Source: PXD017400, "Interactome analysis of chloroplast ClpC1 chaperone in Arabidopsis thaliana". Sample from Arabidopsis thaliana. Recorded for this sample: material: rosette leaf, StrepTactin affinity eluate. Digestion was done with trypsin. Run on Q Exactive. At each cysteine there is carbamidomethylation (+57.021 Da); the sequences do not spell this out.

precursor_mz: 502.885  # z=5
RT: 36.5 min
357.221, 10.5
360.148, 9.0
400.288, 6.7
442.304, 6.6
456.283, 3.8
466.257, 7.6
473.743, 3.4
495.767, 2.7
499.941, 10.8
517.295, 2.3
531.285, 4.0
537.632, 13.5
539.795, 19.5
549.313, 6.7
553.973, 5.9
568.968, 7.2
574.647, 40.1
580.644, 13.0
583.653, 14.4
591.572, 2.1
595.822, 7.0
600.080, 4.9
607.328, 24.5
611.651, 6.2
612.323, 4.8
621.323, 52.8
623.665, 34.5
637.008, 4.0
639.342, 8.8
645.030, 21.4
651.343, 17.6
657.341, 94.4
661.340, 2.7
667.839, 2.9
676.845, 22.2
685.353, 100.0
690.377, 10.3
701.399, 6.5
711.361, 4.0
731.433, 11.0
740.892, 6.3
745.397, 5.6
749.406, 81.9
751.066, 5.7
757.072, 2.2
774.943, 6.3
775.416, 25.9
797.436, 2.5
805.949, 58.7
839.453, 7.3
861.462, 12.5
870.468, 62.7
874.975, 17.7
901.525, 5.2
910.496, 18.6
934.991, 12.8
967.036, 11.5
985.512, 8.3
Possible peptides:
#1 IKSLVTEELKQYFRPEFLNR: very high, 99%
Theoretical neutral mass: 2509.3693 Da | Share of listed intensity explained: 69% | Backbone bonds with an ion: 13 of 19 | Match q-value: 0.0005 | Precursor neutral mass: 2509.389 Da | Order not fixed by the main ion series: I1-K2, S3-L4, P15-E16, F17-R20
Interpreted peaks: b4 = 442.304; y7(2+) = 466.257; y11(3+) = 499.941; y8-NH3(2+) = 531.285; y12(3+) = 537.632; y8(2+) = 539.795; y4 = 549.313; y13(3+) = 580.644; y9-H2O(2+) = 612.323; y9(2+) = 621.323; y14(3+) = 623.665; y15(3+) = 657.341; y5-NH3 = 661.340; y10-NH3(2+) = 676.845; y10(2+) = 685.353; y16(3+) = 690.377; y11-NH3(2+) = 740.892; y11(2+) = 749.406; y18(3+) = 757.072; y6 = 775.416; y12-NH3(2+) = 797.436; y12(2+) = 805.949; y13-H2O(2+) = 861.462; y13(2+) = 870.468; y14(2+) = 934.991; y15(2+) = 985.512